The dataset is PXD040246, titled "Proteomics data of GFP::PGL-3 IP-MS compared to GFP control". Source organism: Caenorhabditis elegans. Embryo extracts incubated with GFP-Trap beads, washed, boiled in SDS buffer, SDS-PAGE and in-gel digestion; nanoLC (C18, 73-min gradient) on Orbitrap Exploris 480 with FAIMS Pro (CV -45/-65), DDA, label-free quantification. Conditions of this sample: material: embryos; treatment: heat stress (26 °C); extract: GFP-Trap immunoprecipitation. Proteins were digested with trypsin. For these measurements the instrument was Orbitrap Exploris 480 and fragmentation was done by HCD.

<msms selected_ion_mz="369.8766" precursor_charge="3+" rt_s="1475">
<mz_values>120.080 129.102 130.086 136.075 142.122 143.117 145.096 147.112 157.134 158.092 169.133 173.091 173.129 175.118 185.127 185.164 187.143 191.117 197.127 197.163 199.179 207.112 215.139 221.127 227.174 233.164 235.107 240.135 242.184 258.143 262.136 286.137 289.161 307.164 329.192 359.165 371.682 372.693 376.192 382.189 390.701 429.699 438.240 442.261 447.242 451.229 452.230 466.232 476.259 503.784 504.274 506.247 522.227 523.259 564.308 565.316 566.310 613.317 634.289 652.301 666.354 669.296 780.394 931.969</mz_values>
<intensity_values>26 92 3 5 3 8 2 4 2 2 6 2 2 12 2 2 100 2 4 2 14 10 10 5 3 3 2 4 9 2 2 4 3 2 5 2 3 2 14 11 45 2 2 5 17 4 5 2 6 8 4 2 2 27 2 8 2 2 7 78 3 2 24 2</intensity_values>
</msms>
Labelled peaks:
- 175.118: y1 +R
- 289.161: y2 +N
- 376.192: y3 +S
- 523.259: y4 +F
- 262.136: y4(2+)
- 652.301: y5 +E
- 780.394: y6 +K
- 390.701: y6(2+)
- 447.242: y7(2+) +I
- 503.784: y8(2+) +L
- 215.139: b2 +TL
- 158.092: y1-NH3
- 359.165: y3-NH3
- 634.289: y5-H2O
- 382.189: y6-NH3(2+)
- 438.240: y7-H2O(2+)
- 197.127: b2-H2O
- 187.143: a2
- 199.179: internal-LI-CO
- 207.112: internal-FS-CO
- 227.174: internal-LI
- 235.107: internal-FS
- 240.135: internal-KE-H2O
- 242.184: internal-IK
- 258.143: internal-KE
- 120.080: imm F
Interpretation: TLIKEFSNR
Match confidence: 99%
Close rivals: none in contention
PTMs: none; Chemical formula: C49H82N14O15; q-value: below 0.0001; Precursor neutral mass: 1106.608 Da